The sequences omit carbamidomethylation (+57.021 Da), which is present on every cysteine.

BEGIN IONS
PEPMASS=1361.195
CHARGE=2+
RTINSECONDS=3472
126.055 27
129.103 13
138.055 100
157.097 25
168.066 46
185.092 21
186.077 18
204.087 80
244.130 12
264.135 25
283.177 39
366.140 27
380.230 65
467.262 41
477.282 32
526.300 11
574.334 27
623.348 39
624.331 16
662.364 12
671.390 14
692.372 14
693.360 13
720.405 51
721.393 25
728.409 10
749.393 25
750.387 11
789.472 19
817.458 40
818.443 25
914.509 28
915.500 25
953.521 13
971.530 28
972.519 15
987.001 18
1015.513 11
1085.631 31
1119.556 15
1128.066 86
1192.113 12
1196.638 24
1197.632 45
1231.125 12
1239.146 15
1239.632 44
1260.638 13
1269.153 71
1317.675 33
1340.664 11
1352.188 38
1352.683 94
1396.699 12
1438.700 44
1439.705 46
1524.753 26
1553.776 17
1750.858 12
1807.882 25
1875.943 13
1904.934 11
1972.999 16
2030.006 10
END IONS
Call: SPPGKPQGPPPQGGNQPQ[Deamidated]GPPPPPGKPQ, near certain
Molecular formula: C121H185N35O37 | Observed mass: 2720.375 Da
Peak identities:
244.130  y2 +PQ
526.300  y5 +PGK
623.348  y6 +P
720.405  y7 +P
817.458  y8 +P
914.509  y9 +P
971.530  y10 +G
1197.632  y12 +PQ[Deamidated]
1553.776  y16
1875.943  y19 +PPQ
1972.999  y20 +P
987.001  y20++
2030.006  y21 +G
1015.513  y21++
1128.066  y23++ +PQ
1192.113  y24++ +K
1269.153  y26++ +PG
1317.675  y27++ +P
185.092  b2 +SP
467.262  b5 +PGK
692.372  b7 +PQ
749.393  b8 +G
1396.699  b15
1524.753  b16 +Q
1750.858  b18 +PQ[Deamidated]
1807.882  b19 +G
1904.934  b20 +P
1239.632  b26++
1119.556  y23-NH3++
1260.638  y26-NH3++
264.135  b3-H2O
1231.125  b26-NH3++
157.097  a2
1352.188  p-H2O++
1352.683  p-NH3++
283.177  PGK internal
380.230  PPGK internal
477.282  PPGKP internal
574.334  PPPPGK internal

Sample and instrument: This one is from Homo sapiens. The sample: material: stimulated saliva; extract: LysC and trypsin digest; method: nano-LC C18 reversed phase, Q Exactive HF, top12 DDA HCD. Which fragmentation method? HCD.